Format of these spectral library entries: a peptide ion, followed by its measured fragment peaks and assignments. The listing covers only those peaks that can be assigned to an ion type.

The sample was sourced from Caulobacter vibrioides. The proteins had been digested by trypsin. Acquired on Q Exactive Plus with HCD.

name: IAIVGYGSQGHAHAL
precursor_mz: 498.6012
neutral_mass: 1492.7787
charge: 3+
Mz: [110.071, 132.102, 136.076, 157.134, 185.128, 185.164, 193.097, 203.139, 209.104, 213.159, 221.092, 298.211, 439.216, 549.256, 605.317, 877.423, 1097.505, 1196.564]
int: [0.157, 0.041, 1.000, 0.543, 0.561, 0.289, 0.305, 0.042, 0.047, 0.143, 0.085, 0.045, 0.062, 0.083, 0.055, 0.206, 0.178, 0.050]
ann: ["imm H", "y1", "imm Y", "a2", "b2", "internal-IV-CO", "internal-GY-CO", "y2", "internal-HA", "internal-IV", "internal-GY", "b3", "y9^2+", "y11^2+", "y6", "y9", "y11", "y12"]
Confidence in the match: confident

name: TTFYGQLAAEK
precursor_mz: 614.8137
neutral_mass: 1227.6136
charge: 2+
Mz: [86.097, 101.071, 102.055, 120.081, 129.102, 130.086, 136.076, 147.113, 175.108, 185.092, 185.128, 186.088, 201.087, 203.102, 221.128, 249.123, 256.164, 258.145, 276.156, 283.144, 299.171, 311.139, 332.160, 347.193, 349.149, 350.171, 370.207, 418.229, 531.313, 659.369, 716.393, 879.456, 1026.523]
int: [0.115, 0.043, 0.022, 1.000, 0.140, 0.452, 0.204, 0.100, 0.479, 0.266, 0.017, 0.018, 0.016, 0.369, 0.117, 0.044, 0.012, 0.061, 0.057, 0.266, 0.049, 0.054, 0.234, 0.135, 0.059, 0.020, 0.019, 0.167, 0.104, 0.066, 0.518, 0.416, 0.272]
ann: ["imm L/I", "imm Q", "imm E", "imm F", "y1-H2O", "y1-NH3", "imm Y", "y1", "a2", "b2-H2O", "internal-LA", "internal-GQ", "internal-AE", "b2", "internal-TF-CO", "internal-TF", "internal-LAA", "y2-H2O", "y2", "internal-FY-CO", "internal-GQL", "internal-FY", "b3-H2O", "y3", "internal-YGQ", "b3", "internal-GQLA", "y4", "y5", "y6", "y7", "y8", "y9"]
Confidence in the match: confident

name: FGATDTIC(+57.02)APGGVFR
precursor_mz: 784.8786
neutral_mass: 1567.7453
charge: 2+
Mz: [120.081, 173.093, 175.119, 187.144, 205.097, 215.139, 217.082, 230.114, 276.135, 300.119, 318.129, 322.187, 359.172, 377.184, 474.196, 492.208, 575.247, 593.259, 615.323, 632.351, 703.391, 863.418, 976.502, 1077.552, 1192.580, 1293.629]
int: [0.193, 0.034, 0.137, 0.025, 0.387, 0.036, 0.038, 0.032, 0.154, 0.048, 0.027, 0.047, 0.098, 0.037, 0.041, 0.036, 0.094, 0.033, 0.047, 0.683, 0.350, 1.000, 0.351, 0.280, 0.231, 0.105]
ann: ["imm F", "internal-AT", "y1", "internal-TI-CO", "b2", "internal-TI", "internal-TD", "internal-GAT", "b3", "internal-TDT-H2O", "internal-TDT", "y2", "b4-H2O", "b4", "b5-H2O", "b5", "b6-H2O", "b6", "y6-NH3", "y6", "y7", "y8", "y9", "y10", "y11", "y12"]
Confidence in the match: confident

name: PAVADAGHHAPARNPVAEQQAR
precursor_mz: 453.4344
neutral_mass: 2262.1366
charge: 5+
Mz: [158.092, 169.097, 175.119, 179.098, 201.088, 209.103, 246.156, 268.166, 357.188, 374.214, 428.706, 455.897, 464.226, 485.249, 488.245, 502.273, 521.265, 685.329, 719.347]
int: [0.061, 0.566, 0.293, 0.056, 0.049, 0.057, 0.359, 0.158, 0.091, 0.362, 0.179, 1.000, 0.053, 0.328, 0.068, 0.240, 0.078, 0.154, 0.082]
ann: ["y1-NH3", "b2", "y1", "y3-NH3^2+", "internal-AE", "internal-HA", "y2", "b3", "y3-NH3", "y3", "b9^2+", "b14^3+", "b10^2+", "y4-NH3", "b15^3+", "y4", "b16^3+", "y6-NH3", "b8"]
Confidence in the match: confident

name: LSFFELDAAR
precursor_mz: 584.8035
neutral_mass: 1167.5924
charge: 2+
Mz: [86.097, 120.081, 173.129, 175.119, 201.124, 215.139, 243.132, 317.193, 545.302, 674.342, 821.411, 1055.503]
int: [0.734, 1.000, 0.107, 0.128, 0.074, 0.091, 0.077, 0.114, 0.084, 0.248, 0.197, 0.092]
ann: ["imm L/I", "imm F", "a2", "y1", "b2", "internal-EL-CO", "internal-EL", "y3", "y5", "y6", "y7", "y9"]
Confidence in the match: confident